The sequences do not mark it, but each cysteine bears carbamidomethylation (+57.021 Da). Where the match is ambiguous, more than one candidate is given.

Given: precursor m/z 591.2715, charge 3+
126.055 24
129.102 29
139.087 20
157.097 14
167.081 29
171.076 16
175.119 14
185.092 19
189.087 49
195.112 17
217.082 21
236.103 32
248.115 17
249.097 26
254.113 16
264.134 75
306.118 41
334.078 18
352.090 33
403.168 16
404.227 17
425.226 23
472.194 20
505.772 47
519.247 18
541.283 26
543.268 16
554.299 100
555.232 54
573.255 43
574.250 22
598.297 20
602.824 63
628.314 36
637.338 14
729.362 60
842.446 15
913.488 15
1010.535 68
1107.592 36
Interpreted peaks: {"y1": 175.119, "y3": 404.227, "y4": 541.283, "y5": 628.314, "y6": 729.362, "y7": 842.446, "y8": 913.488, "y9": 1010.535, "y9^2": 505.772, "y10": 1107.592, "y10^2": 554.299, "y11^2": 602.824, "y14^3": 519.247, "b2": 217.082, "y12-98^2": 637.338, "a2": 189.087, "int PS-28": 157.097, "int PS-18": 167.081, "int PS": 185.092, "int PP": 195.112, "int PSS(+79.97)-18": 334.078, "int PSS(+79.97)": 352.090}
Call: SEPSS(+79.97)PPPAITSHTQR
Posterior probability: 90%
Close rivals: SEPS(+79.97)SPPPAITSHTQR (confidence 5%)
Share of listed intensity explained: 59%
Protein's organism: Xenopus tropicalis
Measured neutral mass: 1770.793 Da

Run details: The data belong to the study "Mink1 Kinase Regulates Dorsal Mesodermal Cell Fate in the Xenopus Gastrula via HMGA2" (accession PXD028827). Sampled organism(s): Xenopus tropicalis. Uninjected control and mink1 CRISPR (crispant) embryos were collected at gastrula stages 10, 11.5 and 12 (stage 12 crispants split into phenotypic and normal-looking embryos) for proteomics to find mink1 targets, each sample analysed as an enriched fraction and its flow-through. Experimental condition: material: whole embryo lysate, soluble fraction; genotype: mink1 crispant; treatment: Cas9 with mink1 sgRNA injection; time: stage 10. The spectra were recorded on LTQ Orbitrap Elite.